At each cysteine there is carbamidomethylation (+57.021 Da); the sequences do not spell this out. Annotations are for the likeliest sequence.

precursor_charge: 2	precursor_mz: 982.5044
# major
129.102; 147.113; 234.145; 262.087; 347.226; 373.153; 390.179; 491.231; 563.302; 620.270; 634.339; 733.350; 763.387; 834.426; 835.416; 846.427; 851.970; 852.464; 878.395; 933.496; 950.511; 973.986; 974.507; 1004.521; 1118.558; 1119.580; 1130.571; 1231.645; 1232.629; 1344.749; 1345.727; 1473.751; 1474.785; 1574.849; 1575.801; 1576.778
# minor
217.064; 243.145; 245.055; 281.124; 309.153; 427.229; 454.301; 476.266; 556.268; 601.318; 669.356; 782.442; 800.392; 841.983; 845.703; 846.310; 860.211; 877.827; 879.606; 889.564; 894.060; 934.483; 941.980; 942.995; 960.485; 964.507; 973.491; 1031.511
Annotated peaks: 147.113 is y1; 234.145 is y2; 347.226 is y3; 476.266 is y4; 563.302 is y5; 634.339 is y6; 763.387 is y7; 834.426 is y8; 933.496 is y9; 1004.521 is y10; 1118.558 is y11; 1231.645 is y12; 1344.749 is y13; 1473.751 is y14; 1574.849 is y15; 851.970 is y16 2+; 262.087 is b2; 390.179 is b3; 491.231 is b4; 620.270 is b5; 733.350 is b6; 846.427 is b7; 960.485 is b8; 1031.511 is b9; 1130.571 is b10; 601.318 is b11 2+; 129.102 is y1-H2O; 245.055 is b2-NH3; 373.153 is b3-NH3; 427.229 is b4-CH4SO; 556.268 is b5-CH4SO; 669.356 is b6-CH4SO; 782.442 is b7-CH4SO; 800.392 is b15-H2O 2+; 973.491 is prec-H2O 2+; 973.986 is prec-NH3 2+; 243.145 is internal NK
Best match: M(ox)NKTELINAVAEASELSK (confidence 99%)
PTMs: oxidation on M1
Theoretical neutral mass: 1962.9932 Da
Bond coverage: 16 of 17
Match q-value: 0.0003
From protein: DNA-binding protein HU 1 (hbs, P08821)
Neutral mass: 1962.994 Da
Order taken from the database: M1-N2

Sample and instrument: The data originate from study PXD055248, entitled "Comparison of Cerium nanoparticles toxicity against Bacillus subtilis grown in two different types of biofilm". The sample was obtained from Bacillus subtilis. The study compares the proteome of Bacillus subtilis grown in two biofilm modes, pellicle biofilm and swarming, and the bacterial response to cerium oxide and SiO2 nanoparticles at high and low concentrations in each mode. Shotgun proteomics was used to find differences linked to growth mode, such as sporulation, and to nanoparticle exposure, such as iron homeostasis. Cell pellets lysed in urea/CTAB buffer, proteins embedded in photopolymerised polyacrylamide plugs, reduced, alkylated, in-gel trypsin digestion; nanoLC C18 (nanoACQUITY) coupled to Q Exactive Plus, positive mode, top-10 data-dependent HCD. Conditions of this sample: strain: NCIB3610. Digestion was done with trypsin.